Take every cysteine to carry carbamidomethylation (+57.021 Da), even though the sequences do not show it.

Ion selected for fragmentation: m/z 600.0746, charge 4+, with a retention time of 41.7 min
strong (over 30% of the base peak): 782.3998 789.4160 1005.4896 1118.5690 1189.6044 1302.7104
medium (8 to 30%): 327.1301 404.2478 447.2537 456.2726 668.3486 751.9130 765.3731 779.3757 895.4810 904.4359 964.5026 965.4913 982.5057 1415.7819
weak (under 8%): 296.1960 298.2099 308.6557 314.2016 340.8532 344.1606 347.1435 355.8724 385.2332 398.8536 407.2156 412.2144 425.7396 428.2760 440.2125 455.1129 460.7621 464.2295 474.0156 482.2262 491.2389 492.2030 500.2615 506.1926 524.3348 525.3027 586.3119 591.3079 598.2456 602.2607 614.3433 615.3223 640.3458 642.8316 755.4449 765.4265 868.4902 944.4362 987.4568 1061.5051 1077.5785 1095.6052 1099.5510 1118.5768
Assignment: KVDLPDNLSIIALTN[Deamidated]GRGDGTVK
Probability correct: 0.99
Formula: C103H177N29O36
Monoisotopic mass: 2396.2911 Da
Error: -9.1 ppm
Share of listed intensity explained: 67%
Protein match: VWFD domain-containing protein (A0A516EZ61)
Organism: Amphora coffeiformis
Observed mass: 2396.269 Da
Order taken from the database: K1-L4, P5-D6, G16-D19, G20-K23
Fragment ions:
internal IIA	298.2099
internal PDN	327.1301
y4	404.2478
internal LPDN	440.2125
b4	456.2726
y12-H2O++	586.3119
b6	668.3486
y15++	751.9130
b7-NH3	765.3731
b7	782.3998
y8	789.4160
b8	895.4810
y9	904.4359
b9-H2O	964.5026
b9-NH3	965.4913
b9	982.5057
y10	1005.4896
b10-H2O	1077.5785
b10	1095.6052
y11	1118.5768
y12	1189.6044
y13	1302.7104
y14	1415.7819

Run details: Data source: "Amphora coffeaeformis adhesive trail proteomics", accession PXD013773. The origin of the sample is Amphora coffeiformis. The sample: material: adhesive trail material; extract: purified HMW component; treatment: anhydrous HF; method: Impact HD QTOF, 60 min gradient. Digestion of the proteins employed trypsin.